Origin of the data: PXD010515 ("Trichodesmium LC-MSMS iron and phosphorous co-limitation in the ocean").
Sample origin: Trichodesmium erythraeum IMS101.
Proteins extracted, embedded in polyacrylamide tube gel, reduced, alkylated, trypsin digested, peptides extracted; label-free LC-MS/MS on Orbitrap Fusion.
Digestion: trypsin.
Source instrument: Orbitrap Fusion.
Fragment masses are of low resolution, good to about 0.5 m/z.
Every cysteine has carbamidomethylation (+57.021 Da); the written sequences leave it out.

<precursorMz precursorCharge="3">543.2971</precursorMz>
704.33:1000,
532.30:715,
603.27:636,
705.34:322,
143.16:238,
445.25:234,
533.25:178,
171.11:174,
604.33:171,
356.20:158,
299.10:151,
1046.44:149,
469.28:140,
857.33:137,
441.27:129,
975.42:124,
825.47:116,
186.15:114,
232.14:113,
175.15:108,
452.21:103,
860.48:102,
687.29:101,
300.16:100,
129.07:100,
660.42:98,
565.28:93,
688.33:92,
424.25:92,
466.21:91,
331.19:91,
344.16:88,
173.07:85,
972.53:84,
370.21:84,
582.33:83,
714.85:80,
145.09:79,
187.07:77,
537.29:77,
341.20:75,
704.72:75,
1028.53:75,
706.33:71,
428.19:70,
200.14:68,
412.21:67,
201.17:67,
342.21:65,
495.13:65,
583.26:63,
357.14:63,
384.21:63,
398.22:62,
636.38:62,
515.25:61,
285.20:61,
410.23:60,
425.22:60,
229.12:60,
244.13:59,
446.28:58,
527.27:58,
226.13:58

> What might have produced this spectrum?
AVANLIADGVTASNVGR, 99%

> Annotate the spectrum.
y7 at 704.33, y5 at 532.30, y6 at 603.27, a2 at 143.16, y4 at 445.25, y5 13C at 533.25, b2 at 171.11, y6 13C at 604.33, b4 at 356.20, y11 at 1046.44, b5 at 469.28, a5 at 441.27, y10 at 975.42, b9 at 825.47, y2 at 232.14, y1 at 175.15, b5-17 at 452.21, y9 at 860.48, y7-17 at 687.29, b6-17 at 565.28, y3 at 331.19, b6 at 582.33, y11-18 at 1028.53, y4-17 at 428.19, b7-17 at 636.38, y4 13C at 446.28

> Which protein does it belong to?
Alanine--tRNA ligase (alaS, Q10VG8), residues 282 to 298.

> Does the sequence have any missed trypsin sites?
No.

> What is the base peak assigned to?
m/z 704.33 corresponds to y7, i.e. the last 7 residues (TASNVGR), charge 1+.

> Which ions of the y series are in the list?
y1, y2, y3, y4, y5, y6, y7, y9, y10 and y11.